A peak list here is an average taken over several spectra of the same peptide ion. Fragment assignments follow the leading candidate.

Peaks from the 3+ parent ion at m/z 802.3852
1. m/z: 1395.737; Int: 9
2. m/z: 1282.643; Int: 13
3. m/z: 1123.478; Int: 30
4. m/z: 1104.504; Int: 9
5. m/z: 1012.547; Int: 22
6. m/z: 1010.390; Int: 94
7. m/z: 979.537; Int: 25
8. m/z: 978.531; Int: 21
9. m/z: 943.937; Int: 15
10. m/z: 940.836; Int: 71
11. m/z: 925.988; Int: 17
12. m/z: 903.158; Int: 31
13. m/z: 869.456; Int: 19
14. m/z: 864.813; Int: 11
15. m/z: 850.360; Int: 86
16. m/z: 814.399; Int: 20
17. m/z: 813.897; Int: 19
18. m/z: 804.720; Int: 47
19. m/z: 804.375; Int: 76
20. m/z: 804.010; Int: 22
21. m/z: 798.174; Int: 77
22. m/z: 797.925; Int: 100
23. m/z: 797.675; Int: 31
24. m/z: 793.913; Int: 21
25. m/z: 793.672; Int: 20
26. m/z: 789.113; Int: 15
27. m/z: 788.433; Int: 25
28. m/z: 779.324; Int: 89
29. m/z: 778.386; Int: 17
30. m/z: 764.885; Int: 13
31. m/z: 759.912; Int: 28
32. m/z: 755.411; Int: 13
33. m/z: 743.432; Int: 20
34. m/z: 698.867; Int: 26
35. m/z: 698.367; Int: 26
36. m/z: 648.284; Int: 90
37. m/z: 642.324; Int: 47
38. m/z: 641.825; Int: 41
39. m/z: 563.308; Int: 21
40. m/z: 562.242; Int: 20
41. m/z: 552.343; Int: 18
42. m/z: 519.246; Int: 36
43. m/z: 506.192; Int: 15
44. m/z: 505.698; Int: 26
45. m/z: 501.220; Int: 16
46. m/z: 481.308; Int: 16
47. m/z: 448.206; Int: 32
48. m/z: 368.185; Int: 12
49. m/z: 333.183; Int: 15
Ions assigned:
333.183 y3 +TGR
448.206 y4 +D
519.246 y5 +A
648.284 y6 +E
779.324 y7 +M
850.360 y8 +A
1010.390 y9 +C(cam)
505.698 y9^2
1123.478 y10 +I
562.242 y10^2
481.308 b5
552.343 b6 +A
869.456 b8 +WM
1282.643 b12
641.825 b12^2
1395.737 b13 +I
698.367 b13^2
778.386 b14^2 +C(cam)
813.897 b15^2 +A
943.937 b17^2 +ME
506.192 y9^2 isotope
642.324 b12^2 isotope
698.867 b13^2 isotope
814.399 b15^2 isotope
Rank 1: AKPLAAWMNGLEIC(cam)AMEADTGR
Estimated confidence: 99%
Other possibilities: none in contention
Modifications: carbamidomethylation on C14
Elemental formula: C102H165N29O32S3
Theoretical neutral mass: 2404.1338 Da
Protein match: Protein TAB2 homolog, chloroplastic (TAB2, B4FTR7)
Location: 300-321
Protein's organism: Zea mays

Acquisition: Derived from Zea mays. Fragmentation type: CID.